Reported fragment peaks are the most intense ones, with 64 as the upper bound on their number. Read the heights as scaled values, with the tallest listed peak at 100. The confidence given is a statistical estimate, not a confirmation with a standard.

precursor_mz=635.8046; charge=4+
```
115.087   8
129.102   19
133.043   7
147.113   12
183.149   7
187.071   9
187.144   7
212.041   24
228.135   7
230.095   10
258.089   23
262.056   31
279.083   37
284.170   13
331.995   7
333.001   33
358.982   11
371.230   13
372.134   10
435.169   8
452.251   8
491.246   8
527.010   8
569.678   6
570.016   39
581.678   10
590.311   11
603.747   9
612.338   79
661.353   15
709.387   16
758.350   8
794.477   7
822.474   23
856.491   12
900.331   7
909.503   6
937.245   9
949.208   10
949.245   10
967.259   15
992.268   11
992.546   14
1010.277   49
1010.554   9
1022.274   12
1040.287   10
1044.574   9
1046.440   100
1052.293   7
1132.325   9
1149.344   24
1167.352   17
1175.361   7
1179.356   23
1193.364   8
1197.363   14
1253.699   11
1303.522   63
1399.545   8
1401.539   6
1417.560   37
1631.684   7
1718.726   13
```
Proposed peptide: KLEPSGPISTINPC[Carbamidomethyl]PPC[Carbamidomethyl]KEC[Trioxidation]HK (probable)
Mods: carbamidomethylation on C14, carbamidomethylation on C17 and trioxidation on C20; Formula: C106H174N30O36S3; Calculated monoisotopic mass: 2539.1869 Da; Intensity explained: 45%; Order not fixed by the main ion series: K1-E3, P4-G6, P15-E19
Matched peaks: 129.102 y1-H2O+, 133.043 Imm-C(cam), 147.113 y1+, 284.170 y2+, 371.230 b3+, 372.134 int. NPC[Carbamidomethyl], 435.169 y3+, 452.251 int. PSGPI, 603.747 y9++, 612.338 b6+, 709.387 b7+, 794.477 a8+, 822.474 b8+, 909.503 b9+, 992.546 b10-H2O+, 1010.554 b10+, 1046.440 y8+, 1303.522 y10+, 1399.545 y11-H2O+, 1417.560 y11+, 1631.684 y13+, 1718.726 y14+

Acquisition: Species sampled: Mus musculus. Sample conditions: material: testis; genotype: wild type; treatment: anti-DNALI1 immunoprecipitation; extract: anti-DNALI1 immunoprecipitate; method: Orbitrap Fusion HCD DDA. Digested with trypsin. These are deconvoluted peaks, so an ion of higher charge, the precursor included, can appear at its 1+ m/z.